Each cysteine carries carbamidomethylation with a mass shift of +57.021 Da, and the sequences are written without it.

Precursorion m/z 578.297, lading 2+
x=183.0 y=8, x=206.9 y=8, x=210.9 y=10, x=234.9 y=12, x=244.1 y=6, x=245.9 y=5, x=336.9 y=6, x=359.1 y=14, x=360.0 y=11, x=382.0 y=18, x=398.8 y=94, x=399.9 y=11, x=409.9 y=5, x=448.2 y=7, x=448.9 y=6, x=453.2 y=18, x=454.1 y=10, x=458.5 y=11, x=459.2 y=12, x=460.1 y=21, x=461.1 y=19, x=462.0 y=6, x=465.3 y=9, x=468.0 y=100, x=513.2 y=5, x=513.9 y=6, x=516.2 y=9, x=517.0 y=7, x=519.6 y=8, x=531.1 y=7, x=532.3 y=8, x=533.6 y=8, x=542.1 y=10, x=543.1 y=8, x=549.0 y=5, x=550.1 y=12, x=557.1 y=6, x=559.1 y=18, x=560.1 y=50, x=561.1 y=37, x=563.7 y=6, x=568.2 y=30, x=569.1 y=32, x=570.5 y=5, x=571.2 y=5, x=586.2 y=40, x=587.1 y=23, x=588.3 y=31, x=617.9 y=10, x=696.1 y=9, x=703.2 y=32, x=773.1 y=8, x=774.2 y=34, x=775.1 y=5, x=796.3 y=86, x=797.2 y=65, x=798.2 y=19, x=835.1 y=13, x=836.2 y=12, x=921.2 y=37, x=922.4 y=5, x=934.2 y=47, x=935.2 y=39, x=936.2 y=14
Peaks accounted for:
m/z 245.9: y2 +AR
m/z 359.1: y3 +L
m/z 460.1: y4 +T
m/z 531.1: y5 +A
m/z 588.3: y6 +G
m/z 703.2: y7 +D
m/z 774.2: y8 +A
m/z 921.2: y9 +F
m/z 234.9: b2 +AY
m/z 382.0: b3 +F
m/z 453.2: b4 +A
m/z 568.2: b5 +D
m/z 696.1: b7 +GA
m/z 513.2: y5-H2O
m/z 571.2: y6-NH3
m/z 550.1: b5-H2O
m/z 206.9: a2
m/z 569.1: precursor-H2O^2+
m/z 775.1: y8 isotope
m/z 922.4: y9 isotope
Call: AYFADGATLAR
Probability correct: 99%
Formula: C52H78N14O16
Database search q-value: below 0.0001
Measured neutral mass: 1154.579 Da

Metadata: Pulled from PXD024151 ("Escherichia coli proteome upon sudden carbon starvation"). Sample source (organism): Escherichia coli. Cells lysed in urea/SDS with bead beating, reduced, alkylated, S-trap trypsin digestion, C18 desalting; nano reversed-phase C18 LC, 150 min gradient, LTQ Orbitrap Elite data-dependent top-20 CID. Digestion: trypsin. Run on LTQ Orbitrap Elite, fragmented with CID. Fragment tolerance: 0.5 m/z.